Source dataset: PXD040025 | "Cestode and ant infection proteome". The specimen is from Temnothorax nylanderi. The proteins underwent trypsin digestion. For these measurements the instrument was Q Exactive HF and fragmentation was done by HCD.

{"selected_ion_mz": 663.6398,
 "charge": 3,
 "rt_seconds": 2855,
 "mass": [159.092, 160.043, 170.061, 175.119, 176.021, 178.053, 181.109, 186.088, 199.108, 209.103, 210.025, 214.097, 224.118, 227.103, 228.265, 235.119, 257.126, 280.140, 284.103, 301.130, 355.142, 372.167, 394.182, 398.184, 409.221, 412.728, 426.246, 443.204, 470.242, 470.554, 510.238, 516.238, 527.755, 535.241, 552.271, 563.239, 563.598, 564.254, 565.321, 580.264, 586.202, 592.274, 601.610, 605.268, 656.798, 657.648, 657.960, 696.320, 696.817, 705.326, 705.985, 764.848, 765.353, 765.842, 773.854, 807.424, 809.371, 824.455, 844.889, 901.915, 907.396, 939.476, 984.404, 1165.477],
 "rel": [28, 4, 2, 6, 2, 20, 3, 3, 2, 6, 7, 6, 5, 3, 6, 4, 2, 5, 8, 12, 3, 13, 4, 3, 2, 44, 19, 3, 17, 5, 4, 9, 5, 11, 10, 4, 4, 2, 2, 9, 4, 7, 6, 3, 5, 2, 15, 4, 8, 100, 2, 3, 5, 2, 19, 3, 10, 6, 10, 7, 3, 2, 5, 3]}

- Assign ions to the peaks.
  {"W immonium": 159.09, "y1": 175.12, "int AH-CO": 181.11, "int NA": 186.09, "int PE-CO": 199.11, "int AH": 209.10, "int PE": 227.10, "int HP": 235.12, "int NAA": 257.13, "int AAH": 280.14, "b2-NH3": 284.10, "b2": 301.13, "b3-NH3": 355.14, "b3": 372.17, "int NAAH": 394.18, "y4-NH3": 409.22, "y8++": 412.73, "y4": 426.25, "b4": 443.20, "y9++": 470.24, "y10++": 527.76, "a5": 552.27, "b5-NH3": 563.24, "y16+++": 563.60, "y5-NH3": 565.32, "b5": 580.26, "int PEEDD": 586.20, "y11++": 592.27, "y17+++": 601.61, "y12++": 656.80, "precursor-NH3+++": 657.96, "y13-H2O++": 696.32, "y13-NH3++": 696.82, "y13++": 705.33, "y14-H2O++": 764.85, "y14-H2O++ isotope": 765.35, "y14++": 773.85, "y8-NH3": 807.42, "y15++": 809.37, "y8": 824.46, "y16++": 844.89, "y17++": 901.92, "y9": 939.48}

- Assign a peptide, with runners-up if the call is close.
  WNAAHPEEDDGGQRPPGR (firm)